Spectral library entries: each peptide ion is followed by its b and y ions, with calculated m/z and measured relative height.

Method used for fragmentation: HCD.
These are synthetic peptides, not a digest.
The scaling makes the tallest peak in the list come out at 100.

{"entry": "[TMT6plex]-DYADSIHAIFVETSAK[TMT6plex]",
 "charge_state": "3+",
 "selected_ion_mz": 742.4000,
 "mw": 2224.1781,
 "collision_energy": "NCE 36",
 "peak_list": [[345.197, 4, "b1"], [376.276, 50, "y1"], [447.313, 9, "y2"], [516.253, 100, "b7++"], [534.345, 9, "y3"], [551.772, 76, "b8++"], [562.332, 7, "y8++"], [608.314, 7, "b9++"], [635.393, 22, "y4"], [681.848, 5, "b10++"], [694.325, 15, "b4"], [764.435, 25, "y5"], [781.357, 35, "b5"], [863.504, 8, "y6"], [894.441, 50, "b6"], [1010.572, 41, "y7"], [1194.693, 6, "y9"]]}

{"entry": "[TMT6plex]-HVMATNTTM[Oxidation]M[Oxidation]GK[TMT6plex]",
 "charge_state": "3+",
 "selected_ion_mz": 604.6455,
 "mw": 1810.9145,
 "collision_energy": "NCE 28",
 "peak_list": [[290.670, 10, "y3++"], [299.173, 8, "b3++"], [334.691, 12, "b4++"], [364.188, 81, "y4++"], [367.229, 9, "b1"], [376.276, 15, "y1"], [385.215, 12, "b5++"], [414.711, 38, "y5++"], [433.297, 100, "y2"], [442.237, 26, "b6++"], [465.235, 18, "y6++"], [466.298, 20, "b2"], [492.760, 36, "b7++"], [522.257, 6, "y7++"], [543.284, 11, "b8++"], [572.781, 6, "y8++"], [580.333, 89, "y3"], [597.338, 21, "b3"], [608.299, 27, "y9++"], [616.802, 13, "b9++"], [668.375, 26, "b4"], [690.320, 6, "b10++"], [727.368, 64, "y4"], [769.423, 25, "b5"], [828.416, 23, "y5"], [883.466, 44, "b6"], [929.463, 4, "y6"], [984.513, 20, "b7"], [1085.561, 11, "b8"]]}

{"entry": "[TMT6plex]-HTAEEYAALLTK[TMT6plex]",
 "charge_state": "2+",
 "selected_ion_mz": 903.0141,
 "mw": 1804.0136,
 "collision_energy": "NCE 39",
 "peak_list": [[367.229, 88, "b1"], [376.276, 100, "y1"], [468.277, 40, "b2"], [477.323, 69, "y2"], [480.735, 13, "b6++"], [516.253, 19, "b7++"], [539.314, 30, "b3"], [590.407, 48, "y3"], [668.357, 40, "b4"], [703.492, 32, "y4"], [774.529, 35, "y5"], [797.399, 60, "b5"], [845.566, 28, "y6"], [960.462, 37, "b6"], [1008.629, 20, "y7"], [1031.500, 48, "b7"], [1102.537, 51, "b8"], [1137.672, 10, "y8"], [1215.621, 32, "b9"], [1266.714, 13, "y9"], [1328.705, 6, "b10"], [1337.751, 12, "y10"], [1438.799, 20, "y11"]]}

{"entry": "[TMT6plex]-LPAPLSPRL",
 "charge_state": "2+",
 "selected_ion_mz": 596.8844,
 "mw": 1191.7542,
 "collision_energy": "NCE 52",
 "peak_list": [[132.102, 2, "y1"], [288.203, 5, "y2"], [343.254, 95, "b1"], [385.256, 23, "y3"], [440.307, 19, "b2"], [472.288, 16, "y4"], [511.344, 100, "b3"], [585.372, 6, "y5"], [608.397, 2, "b4"], [682.425, 10, "y6"], [721.481, 3, "b5"], [753.462, 5, "y7"], [850.515, 14, "y8"]]}

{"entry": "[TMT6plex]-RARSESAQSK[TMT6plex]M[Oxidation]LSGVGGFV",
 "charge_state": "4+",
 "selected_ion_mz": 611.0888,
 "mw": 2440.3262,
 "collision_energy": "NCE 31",
 "peak_list": [[118.086, 14, "y1"], [265.155, 14, "y2"], [379.198, 2, "y4"], [415.246, 1, "b5++"], [520.639, 2, "b10+++"], [558.310, 1, "b8++"], [569.651, 5, "b11+++"], [607.345, 12, "b12+++"], [636.356, 9, "b13+++"], [655.363, 23, "b14+++"], [688.386, 31, "b15+++"], [707.393, 20, "b16+++"], [726.400, 100, "b17+++"], [775.423, 45, "b18+++"]]}